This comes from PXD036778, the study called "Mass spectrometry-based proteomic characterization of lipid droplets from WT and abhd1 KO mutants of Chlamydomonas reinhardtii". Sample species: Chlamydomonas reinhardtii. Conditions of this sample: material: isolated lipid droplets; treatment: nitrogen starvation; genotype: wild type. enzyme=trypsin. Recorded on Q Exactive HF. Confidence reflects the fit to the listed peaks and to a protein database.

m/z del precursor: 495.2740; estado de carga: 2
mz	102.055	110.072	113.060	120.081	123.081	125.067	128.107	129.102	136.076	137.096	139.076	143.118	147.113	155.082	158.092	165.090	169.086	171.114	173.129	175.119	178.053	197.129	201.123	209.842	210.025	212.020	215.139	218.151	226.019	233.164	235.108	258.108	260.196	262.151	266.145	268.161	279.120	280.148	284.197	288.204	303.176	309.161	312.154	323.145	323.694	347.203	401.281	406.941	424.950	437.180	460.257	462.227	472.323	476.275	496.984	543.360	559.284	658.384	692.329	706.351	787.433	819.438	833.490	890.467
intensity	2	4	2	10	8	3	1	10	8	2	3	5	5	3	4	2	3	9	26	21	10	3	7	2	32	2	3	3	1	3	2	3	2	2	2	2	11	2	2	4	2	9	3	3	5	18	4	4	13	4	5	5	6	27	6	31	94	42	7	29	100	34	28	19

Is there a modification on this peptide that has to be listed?
No, there is none to report.

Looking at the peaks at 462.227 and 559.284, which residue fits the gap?
The step is 97.057; proline (P) has residue mass 97.053 and matches it.

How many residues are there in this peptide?
It has 9 residues.

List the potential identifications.
- VALFPDATR (99%)

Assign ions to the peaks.
imm F 120.08 | a2 143.12 | y1-NH3 158.09 | b2 171.11 | y1 175.12 | y5++ 280.15 | b3 284.20 | y3 347.20 | y4 462.23 | y5 559.28 | y6 706.35 | y7 819.44 | y8 890.47

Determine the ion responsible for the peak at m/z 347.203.
m/z 347.203 is y3: the last 3 residues (ATR), charge 1+.

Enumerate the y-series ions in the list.
y1, y3, y4, y5, y6, y7 and y8.